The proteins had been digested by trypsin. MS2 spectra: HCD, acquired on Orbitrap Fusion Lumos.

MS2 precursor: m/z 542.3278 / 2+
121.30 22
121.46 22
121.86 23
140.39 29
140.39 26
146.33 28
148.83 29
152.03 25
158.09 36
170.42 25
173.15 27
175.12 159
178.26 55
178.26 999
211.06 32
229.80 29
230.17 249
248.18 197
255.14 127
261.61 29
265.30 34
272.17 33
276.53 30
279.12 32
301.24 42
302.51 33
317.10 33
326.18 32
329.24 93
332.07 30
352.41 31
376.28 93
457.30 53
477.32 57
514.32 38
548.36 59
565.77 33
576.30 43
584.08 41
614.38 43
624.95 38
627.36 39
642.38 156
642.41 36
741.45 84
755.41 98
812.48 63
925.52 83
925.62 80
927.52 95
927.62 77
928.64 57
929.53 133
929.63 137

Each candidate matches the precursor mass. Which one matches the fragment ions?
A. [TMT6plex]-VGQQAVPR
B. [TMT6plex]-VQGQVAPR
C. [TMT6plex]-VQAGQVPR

Final answer: B, [TMT6plex]-VQGQVAPR. Counting the matched b and y ions gives 7 for A, 10 for B and 7 for C.

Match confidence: 99%
Interpreted peaks: y1-NH3 at 158.09 | y1 at 175.12 | cleaved tag at 230.17 | y2-NH3 at 255.14 | y2 at 272.17 | a1 at 301.24 | y3-NH3 at 326.18 | b1 at 329.24 | b2 at 457.30 | b3 at 514.32 | a4 at 614.38 | y6 at 627.36 | b4 at 642.38 | b5 at 741.45 | y7 at 755.41 | b6 at 812.48